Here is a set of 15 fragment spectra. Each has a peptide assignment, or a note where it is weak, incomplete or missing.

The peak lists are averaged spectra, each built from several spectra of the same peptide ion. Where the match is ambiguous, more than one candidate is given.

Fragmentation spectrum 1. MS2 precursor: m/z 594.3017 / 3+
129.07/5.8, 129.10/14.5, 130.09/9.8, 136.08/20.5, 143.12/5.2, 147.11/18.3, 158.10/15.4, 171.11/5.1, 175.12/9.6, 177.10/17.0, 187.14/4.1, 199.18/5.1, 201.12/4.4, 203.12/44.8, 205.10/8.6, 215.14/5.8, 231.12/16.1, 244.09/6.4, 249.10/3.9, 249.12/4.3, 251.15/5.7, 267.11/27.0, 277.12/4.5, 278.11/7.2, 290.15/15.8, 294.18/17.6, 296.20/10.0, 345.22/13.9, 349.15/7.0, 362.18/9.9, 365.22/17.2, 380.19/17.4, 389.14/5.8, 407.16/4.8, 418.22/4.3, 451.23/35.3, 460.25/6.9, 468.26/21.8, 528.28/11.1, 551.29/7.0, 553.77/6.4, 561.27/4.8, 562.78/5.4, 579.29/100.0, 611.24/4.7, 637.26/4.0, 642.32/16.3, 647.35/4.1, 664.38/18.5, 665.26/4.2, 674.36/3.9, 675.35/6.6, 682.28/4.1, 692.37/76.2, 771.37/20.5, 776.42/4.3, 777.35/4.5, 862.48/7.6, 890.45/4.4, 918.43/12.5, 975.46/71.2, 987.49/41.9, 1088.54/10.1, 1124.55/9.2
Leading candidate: HELAQLLGFEN[Deamidated]YAFK (99%)
Modified residues: deamidation on N11
Protein match: Oligopeptidase A (prlC, P27298)
Matched peaks: 147.11 is y1; 294.18 is y2; 365.22 is y3; 528.28 is y4; 267.11 is b2; 380.19 is b3; 451.23 is b4; 579.29 is b5; 290.15 is b5 2+; 692.37 is b6; 862.48 is b8; 129.10 is y1-H2O; 130.09 is y1-NH3; 249.10 is b2-H2O; 362.18 is b3-H2O; 561.27 is b5-H2O; 674.36 is b6-H2O; 675.35 is b6-NH3; 551.29 is a5; 664.38 is a6; 143.12 is internal LG-CO; 171.11 is internal LG; 177.10 is internal GF-CO; 205.10 is internal GF; 249.12 is internal FE-CO; 277.12 is internal FE; 136.08 is Imm-Y

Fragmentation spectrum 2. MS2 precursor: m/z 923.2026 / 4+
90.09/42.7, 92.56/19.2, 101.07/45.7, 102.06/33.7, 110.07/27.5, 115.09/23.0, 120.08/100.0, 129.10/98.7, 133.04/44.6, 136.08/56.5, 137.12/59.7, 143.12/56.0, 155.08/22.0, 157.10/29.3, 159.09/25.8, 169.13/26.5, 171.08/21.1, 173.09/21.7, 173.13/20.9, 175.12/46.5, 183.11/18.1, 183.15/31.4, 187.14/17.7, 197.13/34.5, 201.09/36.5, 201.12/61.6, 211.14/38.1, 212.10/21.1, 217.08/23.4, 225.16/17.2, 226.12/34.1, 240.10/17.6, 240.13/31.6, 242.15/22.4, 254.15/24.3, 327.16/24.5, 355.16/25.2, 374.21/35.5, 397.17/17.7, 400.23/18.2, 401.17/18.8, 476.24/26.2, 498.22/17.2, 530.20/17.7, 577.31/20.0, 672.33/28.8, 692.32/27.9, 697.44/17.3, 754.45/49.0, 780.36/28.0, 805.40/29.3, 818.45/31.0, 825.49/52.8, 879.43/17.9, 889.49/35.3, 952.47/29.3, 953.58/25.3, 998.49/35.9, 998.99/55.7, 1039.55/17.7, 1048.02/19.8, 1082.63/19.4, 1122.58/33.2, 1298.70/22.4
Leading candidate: GVC[Carbamidomethyl]TLEDLAEQGIDDLADIEGLTDEKAGALIM[Oxidation]AAR (60%)
Matched peaks: 175.12 is y1; 577.31 is y5; 818.45 is y8; 889.49 is y9; 157.10 is b2; 400.23 is y4-CH4SO; 697.44 is y7-CH4SO; 754.45 is y8-CH4SO; 825.49 is y9-CH4SO; 953.58 is y10-CH4SO; 1082.63 is y11-CH4SO; 1298.70 is y13-CH4SO; 129.10 is a2; 101.07 is Imm-Q; 102.06 is Imm-E; 133.04 is Imm-C(cam)

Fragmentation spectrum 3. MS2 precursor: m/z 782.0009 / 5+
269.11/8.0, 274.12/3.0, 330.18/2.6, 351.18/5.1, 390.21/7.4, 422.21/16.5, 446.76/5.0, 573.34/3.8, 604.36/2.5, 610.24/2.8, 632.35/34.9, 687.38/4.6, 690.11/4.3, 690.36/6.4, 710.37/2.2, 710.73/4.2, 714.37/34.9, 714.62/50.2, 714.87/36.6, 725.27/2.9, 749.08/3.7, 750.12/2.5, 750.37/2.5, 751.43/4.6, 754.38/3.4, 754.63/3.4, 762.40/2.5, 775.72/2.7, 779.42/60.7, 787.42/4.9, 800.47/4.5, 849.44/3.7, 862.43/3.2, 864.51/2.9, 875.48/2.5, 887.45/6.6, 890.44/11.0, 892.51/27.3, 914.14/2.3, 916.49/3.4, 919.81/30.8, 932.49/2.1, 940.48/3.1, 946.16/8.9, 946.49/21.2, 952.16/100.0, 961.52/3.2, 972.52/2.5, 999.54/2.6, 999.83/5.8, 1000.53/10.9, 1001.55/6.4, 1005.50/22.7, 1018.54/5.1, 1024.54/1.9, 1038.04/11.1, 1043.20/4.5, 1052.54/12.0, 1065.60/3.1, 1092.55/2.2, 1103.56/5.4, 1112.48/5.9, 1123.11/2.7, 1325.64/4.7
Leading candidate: HNVAPIFIC[Carbamidomethyl]PPNADDDLLRQIASYGRGYTYLLSR (90%)
Modified residues: carbamidomethylation on C9
Protein match: Tryptophan synthase alpha chain (trpA, P0A877)
Matched peaks: 972.52 is y8; 1065.60 is y18 2+; 710.73 is y18 3+; 1123.11 is y19 2+; 749.08 is y19 3+; 787.42 is y20 3+; 849.44 is y22 3+; 887.45 is y23 3+; 919.81 is y24 3+; 952.16 is y25 3+; 1005.50 is y26 3+; 1043.20 is y27 3+; 351.18 is b3; 422.21 is b4; 632.35 is b6; 779.42 is b7; 390.21 is b7 2+; 892.51 is b8; 446.76 is b8 2+; 1052.54 is b9; 1000.53 is y17-NH3 2+; 762.40 is b7-NH3; 875.48 is b8-NH3; 604.36 is a6; 751.43 is a7; 864.51 is a8; 1024.54 is a9; 274.12 is internal IC[Carbamidomethyl]; 610.24 is internal PPNADD

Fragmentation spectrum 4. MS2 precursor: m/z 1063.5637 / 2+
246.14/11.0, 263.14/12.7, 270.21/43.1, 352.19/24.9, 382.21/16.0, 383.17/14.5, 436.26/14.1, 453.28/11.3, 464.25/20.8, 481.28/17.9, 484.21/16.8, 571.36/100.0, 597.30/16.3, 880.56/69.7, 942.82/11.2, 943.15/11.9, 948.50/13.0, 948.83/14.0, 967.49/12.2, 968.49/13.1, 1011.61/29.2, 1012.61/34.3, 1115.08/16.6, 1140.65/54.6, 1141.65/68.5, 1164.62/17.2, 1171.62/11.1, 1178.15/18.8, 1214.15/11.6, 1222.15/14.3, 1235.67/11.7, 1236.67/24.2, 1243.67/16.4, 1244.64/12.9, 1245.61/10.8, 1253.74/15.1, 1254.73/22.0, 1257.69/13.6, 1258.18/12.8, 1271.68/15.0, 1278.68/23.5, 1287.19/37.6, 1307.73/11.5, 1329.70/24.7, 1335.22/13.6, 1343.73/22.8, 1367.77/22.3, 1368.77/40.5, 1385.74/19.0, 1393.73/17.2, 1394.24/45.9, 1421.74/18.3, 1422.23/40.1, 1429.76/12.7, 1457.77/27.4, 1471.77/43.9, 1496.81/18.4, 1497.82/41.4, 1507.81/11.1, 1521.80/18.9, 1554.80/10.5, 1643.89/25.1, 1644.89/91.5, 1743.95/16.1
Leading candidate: GPLN[Deamidated]VFEN[Deamidated]IEMPLVPVLSR (99%)
Modified residues: deamidation on N4 and deamidation on N8
Protein match: DNA polymerase I (polA, P00582)
Matched peaks: 571.36 is y5; 880.56 is y8; 1011.61 is y9; 1140.65 is y10; 1253.74 is y11; 1368.77 is y12; 1497.82 is y13; 1644.89 is y14; 1743.95 is y15; 464.25 is b5-H2O; 968.49 is b9-H2O; 1012.61 is y9 13C; 1141.65 is y10 13C; 1254.73 is y11 13C

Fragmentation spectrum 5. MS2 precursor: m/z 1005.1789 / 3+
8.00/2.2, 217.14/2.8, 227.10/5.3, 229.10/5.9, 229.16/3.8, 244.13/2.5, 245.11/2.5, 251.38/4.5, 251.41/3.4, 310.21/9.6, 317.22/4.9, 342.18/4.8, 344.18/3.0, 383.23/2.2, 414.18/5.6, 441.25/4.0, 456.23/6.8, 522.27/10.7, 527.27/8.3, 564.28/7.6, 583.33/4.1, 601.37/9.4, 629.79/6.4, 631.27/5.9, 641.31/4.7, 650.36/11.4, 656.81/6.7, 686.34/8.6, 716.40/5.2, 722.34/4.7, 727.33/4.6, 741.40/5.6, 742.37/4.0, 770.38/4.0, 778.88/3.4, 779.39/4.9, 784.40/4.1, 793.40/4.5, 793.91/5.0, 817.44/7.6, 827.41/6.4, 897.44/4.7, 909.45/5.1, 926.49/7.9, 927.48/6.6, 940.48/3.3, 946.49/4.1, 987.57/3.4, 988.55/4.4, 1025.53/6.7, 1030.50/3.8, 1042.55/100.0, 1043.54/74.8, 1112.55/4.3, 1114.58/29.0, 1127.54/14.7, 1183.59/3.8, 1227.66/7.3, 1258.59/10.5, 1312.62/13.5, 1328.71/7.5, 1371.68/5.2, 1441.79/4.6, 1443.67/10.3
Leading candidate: GQPMLNTAIDAAEM[Oxidation]ILTLAPETN[Deamidated]GQVAVK (99%)
Modified residues: oxidation on M14 and deamidation on N23
Protein match: Respiratory nitrate reductase 1 alpha chain (narG, P09152)
Matched peaks: 317.22 is y3; 601.37 is y6; 716.40 is y7; 817.44 is y8; 946.49 is y9; 1043.54 is y10; 522.27 is y10 2+; 1114.58 is y11; 1227.66 is y12; 1328.71 is y13; 1441.79 is y14; 414.18 is b4; 527.27 is b5; 641.31 is b6; 926.49 is b9; 1112.55 is b11; 1183.59 is b12; 1312.62 is b13; 229.16 is y2-NH3; 1025.53 is y10-H2O; 909.45 is b9-NH3; 227.10 is internal PE; 229.10 is internal PM; 342.18 is internal PML; 383.23 is internal TLAP; 456.23 is internal PMLN; 927.48 is b9 13C

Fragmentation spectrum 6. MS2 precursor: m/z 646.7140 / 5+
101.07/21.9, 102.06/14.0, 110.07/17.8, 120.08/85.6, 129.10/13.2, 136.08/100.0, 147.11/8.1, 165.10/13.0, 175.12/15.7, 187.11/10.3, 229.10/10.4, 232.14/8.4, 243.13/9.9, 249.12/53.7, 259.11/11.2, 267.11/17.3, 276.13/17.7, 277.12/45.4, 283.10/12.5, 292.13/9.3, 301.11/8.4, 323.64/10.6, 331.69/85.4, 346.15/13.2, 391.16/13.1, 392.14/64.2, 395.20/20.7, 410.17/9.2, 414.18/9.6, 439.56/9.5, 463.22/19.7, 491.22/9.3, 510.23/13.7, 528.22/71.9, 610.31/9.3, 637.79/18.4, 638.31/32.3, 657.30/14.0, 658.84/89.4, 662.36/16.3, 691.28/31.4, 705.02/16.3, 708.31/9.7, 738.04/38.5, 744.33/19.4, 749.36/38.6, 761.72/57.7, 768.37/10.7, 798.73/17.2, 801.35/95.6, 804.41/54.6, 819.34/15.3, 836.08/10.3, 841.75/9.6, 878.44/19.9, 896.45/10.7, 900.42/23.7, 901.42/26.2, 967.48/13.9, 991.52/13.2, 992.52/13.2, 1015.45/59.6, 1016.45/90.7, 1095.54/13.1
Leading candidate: HEFNYQQAVERLPGEDPSQLNDPAYRR (99%)
Modified residues: none
Matched peaks: 175.12 is y1; 331.69 is y5 2+; 610.31 is y10 2+; 658.84 is y11 2+; 439.56 is y11 3+; 705.02 is y18 3+; 738.04 is y19 3+; 761.72 is y20 3+; 804.41 is y21 3+; 267.11 is b2; 414.18 is b3; 528.22 is b4; 691.28 is b5; 346.15 is b5 2+; 819.34 is b6; 410.17 is b6 2+; 249.12 is internal EF-CO; 259.11 is internal EF-H2O; 277.12 is internal EF; 292.13 is internal YQ; 391.16 is internal EFN; 101.07 is Imm-Q; 102.06 is Imm-E; 110.07 is Imm-H; 120.08 is Imm-F; 136.08 is Imm-Y

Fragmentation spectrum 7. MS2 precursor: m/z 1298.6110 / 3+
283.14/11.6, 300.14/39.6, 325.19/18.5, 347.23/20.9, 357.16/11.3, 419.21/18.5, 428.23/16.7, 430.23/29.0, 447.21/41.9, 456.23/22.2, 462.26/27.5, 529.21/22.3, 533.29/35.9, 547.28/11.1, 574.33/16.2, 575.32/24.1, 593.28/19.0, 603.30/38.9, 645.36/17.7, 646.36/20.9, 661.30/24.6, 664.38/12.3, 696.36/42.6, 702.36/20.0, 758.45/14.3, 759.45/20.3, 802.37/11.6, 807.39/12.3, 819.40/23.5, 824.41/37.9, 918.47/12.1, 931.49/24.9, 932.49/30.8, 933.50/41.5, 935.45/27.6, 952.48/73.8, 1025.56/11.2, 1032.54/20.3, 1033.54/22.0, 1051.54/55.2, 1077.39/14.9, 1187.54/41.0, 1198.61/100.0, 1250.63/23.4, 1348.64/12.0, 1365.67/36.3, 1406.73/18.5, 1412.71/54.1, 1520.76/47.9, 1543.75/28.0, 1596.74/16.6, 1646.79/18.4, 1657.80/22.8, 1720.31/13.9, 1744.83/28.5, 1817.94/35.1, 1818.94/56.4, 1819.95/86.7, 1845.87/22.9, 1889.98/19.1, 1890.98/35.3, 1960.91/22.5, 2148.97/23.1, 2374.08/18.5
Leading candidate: GVPAMFVN[Deamidated]GKYQLNPQGMDTSNMDVFVQQYADTVK (95%)
Modified residues: deamidation on N8
Protein match: Thiol:disulfide interchange protein DsbA (dsbA, P0AEG4)
Matched peaks: 347.23 is y3; 462.26 is y4; 533.29 is y5; 696.36 is y6; 824.41 is y7; 952.48 is y8; 1051.54 is y9; 1198.61 is y10; 1412.71 is y12; 1543.75 is y13; 1657.80 is y14; 1744.83 is y15; 1845.87 is y16; 1960.91 is y17; 2148.97 is y19; 2374.08 is y21; 1187.54 is y21 2+; 1596.74 is y28 2+; 325.19 is b4; 456.23 is b5; 603.30 is b6; 702.36 is b7; 1406.73 is b13; 1520.76 is b14; 807.39 is y7-NH3; 935.45 is y8-NH3; 1033.54 is y9-H2O; 428.23 is a5; 283.14 is internal PQG; 300.14 is internal PAM; 447.21 is internal PAMF; 529.21 is internal PQGMD; 661.30 is internal PAMFVN[Deamidated]

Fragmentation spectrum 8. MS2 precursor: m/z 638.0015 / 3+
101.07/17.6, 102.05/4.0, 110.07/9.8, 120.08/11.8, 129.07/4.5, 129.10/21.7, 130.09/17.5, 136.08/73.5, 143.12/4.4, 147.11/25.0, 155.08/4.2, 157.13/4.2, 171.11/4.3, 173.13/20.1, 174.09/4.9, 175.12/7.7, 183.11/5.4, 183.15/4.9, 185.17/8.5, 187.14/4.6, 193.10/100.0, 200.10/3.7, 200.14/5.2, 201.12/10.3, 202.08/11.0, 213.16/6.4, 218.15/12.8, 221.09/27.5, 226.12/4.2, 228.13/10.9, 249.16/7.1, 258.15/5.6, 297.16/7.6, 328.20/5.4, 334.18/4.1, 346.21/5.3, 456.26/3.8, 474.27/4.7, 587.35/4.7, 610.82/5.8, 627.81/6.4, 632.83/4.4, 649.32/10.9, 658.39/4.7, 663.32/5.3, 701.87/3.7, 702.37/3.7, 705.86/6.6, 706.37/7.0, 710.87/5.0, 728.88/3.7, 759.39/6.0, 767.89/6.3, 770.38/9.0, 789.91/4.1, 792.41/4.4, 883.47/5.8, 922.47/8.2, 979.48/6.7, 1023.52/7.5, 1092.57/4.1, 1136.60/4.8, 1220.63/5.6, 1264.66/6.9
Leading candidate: GYINSLGALTGGQALQQAK plus a sodium ion in place of a proton (+21.982 Da), site not determined (90%)
Protein match: Isocitrate lyase (aceA, P0A9G6)
Matched peaks: 922.47 is y9; 1023.52 is y10; 1136.60 is y11; 1264.66 is y13; 632.83 is y13 2+; 789.91 is y16 2+; 221.09 is b2; 334.18 is b3; 193.10 is a2; 258.15 is internal SLG; 101.07 is Imm-Q; 136.08 is Imm-Y

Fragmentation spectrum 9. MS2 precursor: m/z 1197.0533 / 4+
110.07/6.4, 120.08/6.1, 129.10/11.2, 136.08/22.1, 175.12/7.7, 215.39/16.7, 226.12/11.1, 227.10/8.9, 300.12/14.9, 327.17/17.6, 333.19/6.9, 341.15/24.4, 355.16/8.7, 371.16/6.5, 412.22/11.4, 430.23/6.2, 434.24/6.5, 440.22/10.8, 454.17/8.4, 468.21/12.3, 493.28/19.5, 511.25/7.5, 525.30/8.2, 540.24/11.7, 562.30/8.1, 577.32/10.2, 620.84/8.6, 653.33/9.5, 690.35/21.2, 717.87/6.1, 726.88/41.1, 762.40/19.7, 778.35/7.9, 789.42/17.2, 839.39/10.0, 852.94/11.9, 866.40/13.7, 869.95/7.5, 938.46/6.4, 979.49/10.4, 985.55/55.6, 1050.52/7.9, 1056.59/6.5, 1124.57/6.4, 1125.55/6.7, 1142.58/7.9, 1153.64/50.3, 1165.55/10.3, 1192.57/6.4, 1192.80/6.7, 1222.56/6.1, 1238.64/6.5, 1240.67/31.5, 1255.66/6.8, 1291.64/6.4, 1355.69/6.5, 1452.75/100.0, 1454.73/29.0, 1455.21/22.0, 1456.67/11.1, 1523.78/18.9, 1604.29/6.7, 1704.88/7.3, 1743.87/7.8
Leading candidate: HSDN[Deamidated]PLN[Deamidated]GYSIC[Carbamidomethyl]AFPDAADKQTPDIGYMPGHLTWYFGEELKK (60%)
Matched peaks: 434.24 is y10 3+; 1704.88 is y14; 852.94 is y14 2+; 1142.58 is y19 2+; 1604.29 is y28 2+; 129.10 is y1-H2O; 1192.57 is precursor-H2O 4+; 1192.80 is precursor-NH3 4+; 110.07 is Imm-H; 120.08 is Imm-F; 136.08 is Imm-Y

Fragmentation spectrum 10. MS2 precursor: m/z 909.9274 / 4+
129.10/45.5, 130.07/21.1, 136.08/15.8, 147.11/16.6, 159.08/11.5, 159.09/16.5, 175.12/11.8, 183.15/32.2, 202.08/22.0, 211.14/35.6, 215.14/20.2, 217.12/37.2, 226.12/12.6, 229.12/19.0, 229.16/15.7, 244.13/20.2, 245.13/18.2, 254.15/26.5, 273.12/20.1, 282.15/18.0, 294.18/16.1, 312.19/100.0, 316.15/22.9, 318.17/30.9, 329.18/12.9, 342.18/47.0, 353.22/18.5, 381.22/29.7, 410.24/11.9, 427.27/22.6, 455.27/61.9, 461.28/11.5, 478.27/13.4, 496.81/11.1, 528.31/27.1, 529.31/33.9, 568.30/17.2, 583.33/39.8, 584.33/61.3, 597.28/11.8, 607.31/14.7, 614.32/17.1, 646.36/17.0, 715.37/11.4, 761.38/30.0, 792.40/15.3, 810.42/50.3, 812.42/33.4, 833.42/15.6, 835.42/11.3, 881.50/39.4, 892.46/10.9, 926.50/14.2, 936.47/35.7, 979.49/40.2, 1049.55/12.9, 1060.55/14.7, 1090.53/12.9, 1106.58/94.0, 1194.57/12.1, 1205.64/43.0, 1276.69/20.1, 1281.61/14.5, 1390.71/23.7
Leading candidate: GTLGVDYKPGN[Deamidated]WTFNLNSDFQSSQFADNANTVK (35%) / GTLGVDYKPGNWTFN[Deamidated]LNSDFQSSQFADNANTVK (25%) / GTLGVDYKPGNWTFNLN[Deamidated]SDFQSSQFADNANTVK (25%)
Too few site-determining ions to place the modification firmly.
Protein match: Fe(3+) dicitrate transport protein FecA (fecA, P13036)
Matched peaks (best match): 147.11 is y1; 461.28 is y4; 646.36 is y6; 761.38 is y7; 979.49 is y9; 1194.57 is y11; 1281.61 is y12; 159.08 is b2; 329.18 is b4; 129.10 is y1-H2O; 229.16 is y2-NH3; 1090.53 is y10-NH3; 254.15 is b3-H2O; 410.24 is b5-H2O; 136.08 is Imm-Y; 159.09 is Imm-W

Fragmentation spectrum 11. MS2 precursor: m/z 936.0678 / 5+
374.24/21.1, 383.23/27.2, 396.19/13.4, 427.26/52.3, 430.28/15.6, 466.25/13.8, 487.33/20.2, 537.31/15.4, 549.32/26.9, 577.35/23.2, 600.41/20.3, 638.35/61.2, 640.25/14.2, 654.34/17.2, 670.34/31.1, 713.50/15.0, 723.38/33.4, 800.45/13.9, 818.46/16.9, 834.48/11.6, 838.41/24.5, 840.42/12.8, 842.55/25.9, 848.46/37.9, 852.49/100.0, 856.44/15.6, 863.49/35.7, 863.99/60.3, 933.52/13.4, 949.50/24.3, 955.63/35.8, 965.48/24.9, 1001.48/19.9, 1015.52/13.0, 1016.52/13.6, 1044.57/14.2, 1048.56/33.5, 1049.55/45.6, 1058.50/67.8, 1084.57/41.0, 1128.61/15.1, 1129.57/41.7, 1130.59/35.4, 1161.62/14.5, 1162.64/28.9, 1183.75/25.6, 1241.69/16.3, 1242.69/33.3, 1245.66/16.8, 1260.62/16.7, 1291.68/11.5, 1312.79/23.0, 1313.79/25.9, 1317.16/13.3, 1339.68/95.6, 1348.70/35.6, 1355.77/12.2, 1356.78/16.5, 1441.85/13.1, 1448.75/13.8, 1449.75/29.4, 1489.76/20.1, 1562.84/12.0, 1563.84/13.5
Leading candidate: HNLIAPATMMQVLQYIAQHDNELNFISMLPLAGYDGSLQYR (90%)
Modified residues: none
Protein match: D-alanyl-D-alanine carboxypeptidase DacB (dacB, P24228)
Matched peaks: 466.25 is y3; 723.38 is y6; 838.41 is y7; 1001.48 is y8; 1058.50 is y9; 1339.68 is y12; 670.34 is y12 2+; 549.32 is b5; 818.46 is b8; 949.50 is b9; 654.34 is b12 2+; 856.44 is b15 2+; 840.42 is b22 3+; 800.45 is b8-H2O

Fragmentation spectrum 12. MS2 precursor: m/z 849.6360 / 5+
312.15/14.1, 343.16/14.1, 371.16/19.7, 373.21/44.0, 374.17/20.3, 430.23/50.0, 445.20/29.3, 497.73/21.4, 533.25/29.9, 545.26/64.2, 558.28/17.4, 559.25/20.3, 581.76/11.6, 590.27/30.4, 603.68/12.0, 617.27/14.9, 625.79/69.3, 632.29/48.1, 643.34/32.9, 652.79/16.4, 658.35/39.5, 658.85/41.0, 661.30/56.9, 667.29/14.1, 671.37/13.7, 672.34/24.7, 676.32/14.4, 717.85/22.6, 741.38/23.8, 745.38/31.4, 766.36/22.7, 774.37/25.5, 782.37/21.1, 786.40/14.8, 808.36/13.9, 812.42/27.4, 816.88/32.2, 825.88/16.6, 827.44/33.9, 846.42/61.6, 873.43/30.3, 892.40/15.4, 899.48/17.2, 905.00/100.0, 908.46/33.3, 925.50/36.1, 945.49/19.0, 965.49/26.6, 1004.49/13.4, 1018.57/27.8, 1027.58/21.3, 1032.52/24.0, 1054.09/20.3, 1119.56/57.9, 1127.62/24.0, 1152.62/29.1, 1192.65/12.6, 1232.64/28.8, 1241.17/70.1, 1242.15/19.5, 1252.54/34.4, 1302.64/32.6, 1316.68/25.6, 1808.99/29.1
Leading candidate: HHQTYVNNANAALESLPEFAN[Deamidated]LPVEELITKLDQLPADK (99%)
Modified residues: deamidation on N21
Protein match: Superoxide dismutase [Mn] (sodA, P00448)
Matched peaks: 430.23 is y4; 671.37 is y6; 786.40 is y7; 899.48 is y8; 1027.58 is y9; 1808.99 is y16; 905.00 is y16 2+; 603.68 is y16 3+; 1241.17 is y22 2+; 667.29 is b5; 766.36 is b6; 497.73 is b8 2+; 533.25 is b9 2+; 590.27 is b10 2+; 625.79 is b11 2+; 661.30 is b12 2+; 717.85 is b13 2+; 782.37 is b14 2+; 825.88 is b15 2+; 1232.64 is y22-NH3 2+; 581.76 is b10-NH3 2+; 617.27 is b11-NH3 2+; 652.79 is b12-NH3 2+; 816.88 is b15-H2O 2+; 374.17 is internal PEF

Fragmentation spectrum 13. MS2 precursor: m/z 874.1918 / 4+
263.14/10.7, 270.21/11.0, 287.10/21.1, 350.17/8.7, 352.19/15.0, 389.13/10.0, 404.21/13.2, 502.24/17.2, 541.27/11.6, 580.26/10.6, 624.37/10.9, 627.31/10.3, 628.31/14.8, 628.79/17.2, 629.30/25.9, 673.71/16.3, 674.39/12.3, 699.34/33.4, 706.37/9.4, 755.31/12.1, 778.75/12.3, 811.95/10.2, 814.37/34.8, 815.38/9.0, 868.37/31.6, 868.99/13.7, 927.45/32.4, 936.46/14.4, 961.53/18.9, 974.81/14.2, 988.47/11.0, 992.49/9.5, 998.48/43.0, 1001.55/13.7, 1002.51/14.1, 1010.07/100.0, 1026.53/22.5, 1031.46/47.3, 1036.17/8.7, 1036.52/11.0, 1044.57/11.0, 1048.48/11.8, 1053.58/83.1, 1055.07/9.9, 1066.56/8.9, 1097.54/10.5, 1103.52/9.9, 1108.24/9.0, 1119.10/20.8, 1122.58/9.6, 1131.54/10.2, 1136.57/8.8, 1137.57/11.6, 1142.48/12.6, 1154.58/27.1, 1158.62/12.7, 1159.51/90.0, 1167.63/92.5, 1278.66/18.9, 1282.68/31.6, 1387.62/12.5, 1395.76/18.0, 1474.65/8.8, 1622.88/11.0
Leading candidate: GNDMISHLYQPMSPSVLN[Deamidated]LIKQVIDASHAEGK (95%)
Modified residues: deamidation on N18
Protein match: Phosphoenolpyruvate-protein phosphotransferase (ptsI, P08839)
Matched peaks: 404.21 is y4; 541.27 is y5; 628.31 is y6; 699.34 is y7; 350.17 is y7 2+; 814.37 is y8; 927.45 is y9; 1026.53 is y10; 1154.58 is y11; 1282.68 is y12; 1395.76 is y13; 868.99 is y16 2+; 1108.24 is y30 3+; 287.10 is b3; 755.31 is b7; 1031.46 is b9; 1159.51 is b10; 580.26 is b10 2+; 628.79 is b11 2+; 1387.62 is b12; 1474.65 is b13; 1097.54 is b30 3+; 1136.57 is y11-H2O; 1137.57 is y11-NH3; 1001.55 is y19-H2O 2+; 1142.48 is b10-NH3; 1131.54 is a10; 629.30 is b11 2+ 13C; 815.38 is y8 13C

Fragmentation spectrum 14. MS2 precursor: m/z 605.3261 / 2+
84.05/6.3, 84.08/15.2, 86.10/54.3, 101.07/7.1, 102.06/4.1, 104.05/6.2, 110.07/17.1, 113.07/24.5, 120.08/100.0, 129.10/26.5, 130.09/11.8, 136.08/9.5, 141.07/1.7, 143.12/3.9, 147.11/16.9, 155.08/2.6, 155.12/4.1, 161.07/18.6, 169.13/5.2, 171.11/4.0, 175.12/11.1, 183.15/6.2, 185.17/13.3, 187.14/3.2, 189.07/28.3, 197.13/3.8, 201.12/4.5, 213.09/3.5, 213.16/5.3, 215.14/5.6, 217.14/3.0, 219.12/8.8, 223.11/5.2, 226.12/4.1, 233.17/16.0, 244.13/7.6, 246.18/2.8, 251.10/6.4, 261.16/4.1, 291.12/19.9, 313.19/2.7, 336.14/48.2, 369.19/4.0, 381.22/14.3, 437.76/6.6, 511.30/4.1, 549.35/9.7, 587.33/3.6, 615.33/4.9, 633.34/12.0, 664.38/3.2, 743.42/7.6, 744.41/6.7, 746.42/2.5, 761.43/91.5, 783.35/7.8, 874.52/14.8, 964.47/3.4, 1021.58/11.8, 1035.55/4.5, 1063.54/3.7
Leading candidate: GMFLPDRFVK (99%)
Modified residues: none
Protein match: Methionine--tRNA ligase (metG, P00959)
Matched peaks: 147.11 is y1; 246.18 is y2; 549.35 is y4; 664.38 is y5; 761.43 is y6; 381.22 is y6 2+; 874.52 is y7; 437.76 is y7 2+; 1021.58 is y8; 511.30 is y8 2+; 189.07 is b2; 336.14 is b3; 964.47 is b8; 1063.54 is b9; 129.10 is y1-H2O; 130.09 is y1-NH3; 743.42 is y6-H2O; 744.41 is y6-NH3; 161.07 is a2; 1035.55 is a9; 213.09 is internal PD; 233.17 is internal FL-CO; 261.16 is internal FL; 369.19 is internal PDR; 615.33 is internal PDRFV; 84.08 is Imm-K-NH3; 86.10 is Imm-L/I; 104.05 is Imm-M; 120.08 is Imm-F

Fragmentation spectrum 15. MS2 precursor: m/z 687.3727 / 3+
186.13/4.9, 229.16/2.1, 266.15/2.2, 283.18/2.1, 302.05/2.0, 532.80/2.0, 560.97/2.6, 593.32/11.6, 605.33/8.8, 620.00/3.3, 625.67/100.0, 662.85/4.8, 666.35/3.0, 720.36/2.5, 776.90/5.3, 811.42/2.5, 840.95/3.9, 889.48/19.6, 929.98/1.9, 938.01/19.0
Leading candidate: GKPPKLDDKNRPTFAYGR (90%)
Modified residues: none
Protein match: Hydrogenase-2 small chain (hybO, P69741)
Matched peaks: 811.42 is y7; 605.33 is y10 2+; 662.85 is y11 2+; 720.36 is y12 2+; 776.90 is y13 2+; 840.95 is y14 2+; 889.48 is y15 2+; 593.32 is y15 3+; 938.01 is y16 2+; 625.67 is y16 3+; 186.13 is b2; 283.18 is b3; 266.15 is b3-NH3; 666.35 is internal PPKLDD

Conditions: The sample analysed here came from Escherichia coli. Fragmented using HCD.